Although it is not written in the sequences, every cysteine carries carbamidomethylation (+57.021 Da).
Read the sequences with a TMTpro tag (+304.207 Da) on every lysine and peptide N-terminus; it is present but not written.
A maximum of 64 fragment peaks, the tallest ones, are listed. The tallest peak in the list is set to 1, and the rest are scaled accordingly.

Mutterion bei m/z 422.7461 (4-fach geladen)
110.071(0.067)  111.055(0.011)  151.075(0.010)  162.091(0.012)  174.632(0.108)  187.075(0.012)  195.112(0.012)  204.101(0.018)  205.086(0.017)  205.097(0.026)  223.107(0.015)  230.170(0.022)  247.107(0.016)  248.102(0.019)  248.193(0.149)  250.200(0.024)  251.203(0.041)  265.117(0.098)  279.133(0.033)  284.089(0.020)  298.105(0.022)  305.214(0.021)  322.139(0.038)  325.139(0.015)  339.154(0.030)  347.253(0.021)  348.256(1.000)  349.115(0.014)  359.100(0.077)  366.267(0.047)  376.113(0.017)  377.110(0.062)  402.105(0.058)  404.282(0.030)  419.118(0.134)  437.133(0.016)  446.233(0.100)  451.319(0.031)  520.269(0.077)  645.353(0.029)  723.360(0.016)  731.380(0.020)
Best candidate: VLSHTEEHK, very likely, 90%
Elemental formula: C62[13C]14H124N16[15N]4O22; Theoretical neutral mass: 1686.9550 Da; Precursor mass error: +0.2 ppm; Explained intensity: 6%; Cleavages seen: 2 of 8; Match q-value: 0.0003; Protein's organism: Rattus norvegicus; Measured neutral mass: 1686.955 Da
Assigned peaks: 110.07 imm H | 305.21 intact tag | 404.28 b1 | 451.32 y1

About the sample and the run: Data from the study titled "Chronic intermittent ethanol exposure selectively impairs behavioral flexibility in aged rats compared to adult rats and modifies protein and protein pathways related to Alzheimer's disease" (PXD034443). Derived from Rattus norvegicus. Conditions of this sample: material: hippocampus; time: aged (70 weeks old at start); extract: phosphopeptide enrichment; tmt mix: ethanol gavage and water gavage rats; fraction: 5. Proteins were cut into peptides with trypsin. The instrument in this experiment was Q Exactive HF.